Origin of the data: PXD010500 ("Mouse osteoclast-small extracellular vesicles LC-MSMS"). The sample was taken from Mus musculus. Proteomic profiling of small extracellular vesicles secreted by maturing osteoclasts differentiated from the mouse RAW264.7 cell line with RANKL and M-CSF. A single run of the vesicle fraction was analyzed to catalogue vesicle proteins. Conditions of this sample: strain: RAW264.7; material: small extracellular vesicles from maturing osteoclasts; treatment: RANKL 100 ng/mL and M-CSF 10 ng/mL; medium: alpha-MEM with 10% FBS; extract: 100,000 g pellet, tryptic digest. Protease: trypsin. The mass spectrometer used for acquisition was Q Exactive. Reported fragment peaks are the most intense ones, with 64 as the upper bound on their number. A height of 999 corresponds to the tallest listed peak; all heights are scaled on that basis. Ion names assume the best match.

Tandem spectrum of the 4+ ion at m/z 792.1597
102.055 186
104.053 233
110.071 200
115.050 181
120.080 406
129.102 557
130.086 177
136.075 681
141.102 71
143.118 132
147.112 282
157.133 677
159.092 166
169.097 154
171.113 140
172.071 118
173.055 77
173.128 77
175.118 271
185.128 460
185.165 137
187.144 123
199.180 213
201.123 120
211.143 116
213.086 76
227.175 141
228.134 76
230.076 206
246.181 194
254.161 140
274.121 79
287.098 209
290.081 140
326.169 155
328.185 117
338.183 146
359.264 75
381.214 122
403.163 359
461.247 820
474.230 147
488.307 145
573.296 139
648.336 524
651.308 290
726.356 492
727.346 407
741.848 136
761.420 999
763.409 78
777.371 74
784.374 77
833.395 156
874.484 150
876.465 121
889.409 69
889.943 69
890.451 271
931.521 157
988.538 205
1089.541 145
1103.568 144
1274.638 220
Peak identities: E immonium = 102.055, M immonium = 104.053, internal GG = 115.050, y1-H2O = 129.102, y1-NH3 = 130.086, Y immonium = 136.075, internal LG-CO = 143.118, y1 = 147.112, a2 = 157.133, internal LG = 171.113, internal GGG = 172.071, internal GD = 173.055, b2 = 185.128, internal LI-CO = 199.180, internal LI = 227.175, internal LGG = 228.134, internal GGD = 230.076, y2 = 246.181, internal LC(cam) = 274.121, internal GGGD = 287.098, internal C(cam)E = 290.081, internal DVL = 328.185, y3 = 359.264, y6++ = 381.214, internal LC(cam)E = 403.163, y4 = 488.307, y5 = 648.336, y6 = 761.420, b16++ = 833.395, b9 = 889.409, b17++ = 889.943, y8 = 931.521, y9 = 988.538, b22++ = 1089.541, y10 = 1103.568, y13 = 1274.638
Proposed peptide: AIMGSGKEDYTGKDVLILGGGDGGILC(cam)EIVK, 99%
Mods: carbamidomethylation on C27
Error: -0.0 ppm
Explained intensity: 61%
Cleavages seen: 14 of 30
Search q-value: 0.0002
Taxon: Mus musculus
Neutral mass: 3164.610 Da
Order not shown by the fragments: A1-I2, M3-D9, Y10-L16, G24-I25